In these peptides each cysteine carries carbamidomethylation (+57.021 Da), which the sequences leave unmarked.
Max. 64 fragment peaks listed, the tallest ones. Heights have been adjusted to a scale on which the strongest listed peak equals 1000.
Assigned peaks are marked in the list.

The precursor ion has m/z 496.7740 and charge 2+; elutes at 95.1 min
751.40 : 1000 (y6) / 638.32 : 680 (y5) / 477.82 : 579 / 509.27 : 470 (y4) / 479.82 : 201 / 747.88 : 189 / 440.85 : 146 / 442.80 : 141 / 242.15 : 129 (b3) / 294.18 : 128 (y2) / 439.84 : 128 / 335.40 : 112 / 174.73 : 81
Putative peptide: AGILETNFK [near certain]
Mods: none
Elemental formula: C45H73N11O14
Precursor error: -0.4 ppm
Explained intensity: 60%
Measured neutral mass: 991.533 Da

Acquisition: Cells filtered onto 0.2 µm filters, proteins extracted in HEPES buffer and digested with trypsin on magnetic beads; nano reverse-phase C18 LC with 220 min gradient on Q Exactive, data-dependent top-15 MS/MS; spectral counting. Conditions of this sample: organism: Synechococcus sp; material: cells; medium: Aquil synthetic seawater. Digested with trypsin. Analysis was carried out on Q Exactive.